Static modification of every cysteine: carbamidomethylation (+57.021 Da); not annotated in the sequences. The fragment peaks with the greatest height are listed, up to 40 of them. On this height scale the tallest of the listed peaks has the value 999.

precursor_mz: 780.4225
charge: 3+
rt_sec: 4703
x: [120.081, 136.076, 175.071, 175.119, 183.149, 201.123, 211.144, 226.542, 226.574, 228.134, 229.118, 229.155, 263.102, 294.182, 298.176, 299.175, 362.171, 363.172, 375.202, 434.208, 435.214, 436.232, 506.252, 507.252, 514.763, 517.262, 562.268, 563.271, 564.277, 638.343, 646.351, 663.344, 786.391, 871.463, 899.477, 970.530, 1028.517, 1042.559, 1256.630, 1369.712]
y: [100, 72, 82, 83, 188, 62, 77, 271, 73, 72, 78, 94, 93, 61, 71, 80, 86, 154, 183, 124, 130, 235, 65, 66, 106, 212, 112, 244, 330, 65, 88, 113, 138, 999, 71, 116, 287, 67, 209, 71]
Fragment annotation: 175.119 y_1+ +R; 375.202 y_3+ +AE; 646.351 y_6+ +GTL; 871.463 y_8+ +PQ; 436.232 y_8++; 970.530 y_9+ +V; 786.391 b_7+; 899.477 b_8+ +L; 1028.517 b_9+ +E; 514.763 b_9++; 1256.630 b_11+ +VE; 1369.712 b_12+ +L; 506.252 b_9-NH3++; 201.123 EV-CO internal; 229.118 EV internal
Best hit: RQMIAGELEVELVPQGTLAER (prob. 90%)
PTMs: none
Chemical formula: C100H171N29O33S
Calculated mass: 2338.2315 Da
Precursor mass error: +6.1 ppm
Share of listed intensity explained: 48%
Bond coverage: 9 of 20
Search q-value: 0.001
Protein: Acetate CoA-transferase subunit alpha (CBS1_00055, A0ABX5QPI7)
Residues: 84-104
Taxon: Fervidobacterium changbaicum
Residues the ladder does not order: R1-E7, V10-E11, P14-Q15, G16-L18, A19-E20

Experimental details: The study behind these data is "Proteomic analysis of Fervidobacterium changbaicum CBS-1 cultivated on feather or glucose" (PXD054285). organism=Fervidobacterium changbaicum. Recorded for this sample: strain: CBS-1; genome: CP026721. Peptides were produced with trypsin as the protease. The mass spectrometer was Orbitrap Exploris 480.